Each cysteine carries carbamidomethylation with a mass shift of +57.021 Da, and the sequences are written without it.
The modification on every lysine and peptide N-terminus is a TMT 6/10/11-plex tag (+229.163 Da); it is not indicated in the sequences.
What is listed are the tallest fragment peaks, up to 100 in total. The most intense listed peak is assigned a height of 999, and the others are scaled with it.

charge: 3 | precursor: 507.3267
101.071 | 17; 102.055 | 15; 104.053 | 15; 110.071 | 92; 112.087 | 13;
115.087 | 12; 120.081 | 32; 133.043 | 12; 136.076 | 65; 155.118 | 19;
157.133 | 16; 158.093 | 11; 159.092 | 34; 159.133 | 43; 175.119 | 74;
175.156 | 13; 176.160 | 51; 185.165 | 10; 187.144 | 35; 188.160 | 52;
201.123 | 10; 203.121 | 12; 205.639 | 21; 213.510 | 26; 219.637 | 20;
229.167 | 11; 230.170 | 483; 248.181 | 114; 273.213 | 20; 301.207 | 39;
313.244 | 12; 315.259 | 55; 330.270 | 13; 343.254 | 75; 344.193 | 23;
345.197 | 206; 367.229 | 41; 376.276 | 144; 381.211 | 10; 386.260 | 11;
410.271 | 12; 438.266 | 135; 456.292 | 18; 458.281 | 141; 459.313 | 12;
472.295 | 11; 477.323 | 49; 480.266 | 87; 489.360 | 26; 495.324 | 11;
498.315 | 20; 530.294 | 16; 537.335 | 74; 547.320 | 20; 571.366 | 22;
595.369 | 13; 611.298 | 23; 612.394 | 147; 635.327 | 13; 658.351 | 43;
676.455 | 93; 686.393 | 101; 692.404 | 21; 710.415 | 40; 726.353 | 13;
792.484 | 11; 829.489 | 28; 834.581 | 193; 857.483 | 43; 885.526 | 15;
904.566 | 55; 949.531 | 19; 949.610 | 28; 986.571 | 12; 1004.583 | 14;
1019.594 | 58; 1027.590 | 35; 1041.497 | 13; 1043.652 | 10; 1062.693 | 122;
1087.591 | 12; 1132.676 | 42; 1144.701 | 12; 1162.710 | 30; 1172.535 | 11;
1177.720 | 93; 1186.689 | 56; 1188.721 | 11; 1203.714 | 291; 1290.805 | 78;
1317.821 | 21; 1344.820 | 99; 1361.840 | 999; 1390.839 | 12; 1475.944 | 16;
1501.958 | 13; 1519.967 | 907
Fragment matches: precursor (1519.967) | tag ion (230.170) | b1 (345.197) | y3 (834.581) | y1 (376.276) | b2 (458.281) | y5 (1062.693) | b4 (686.393) | y2 (477.323) | y4 (949.610) | b3 (571.366) | b6 (1144.701) | y2-H2O (459.313) | b5 (1043.652)
Candidate peptides:
1. DLIDKTK - confident, 99%
Modifications: only the fixed ones | Calculated monoisotopic mass: 1518.9590 Da | Error: -0.5 ppm | Explained intensity: 37% | Backbone bonds with an ion: 6 of 6 | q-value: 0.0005 | Order not fixed by the main ion series: none

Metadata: The sample was taken from Homo sapiens. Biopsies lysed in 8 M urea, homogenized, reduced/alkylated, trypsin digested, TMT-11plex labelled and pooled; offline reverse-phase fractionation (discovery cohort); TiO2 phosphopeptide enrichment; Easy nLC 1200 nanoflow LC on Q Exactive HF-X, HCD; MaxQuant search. Conditions of this sample: material: esophageal biopsy; multiplexed: Barrett's esophagus, paired adjacent normal and non-Barrett's control biopsies. The protease here was trypsin. Mass spectrometer used: Q Exactive HF-X. The software merged each recognised isotope cluster into one peak at charge 1.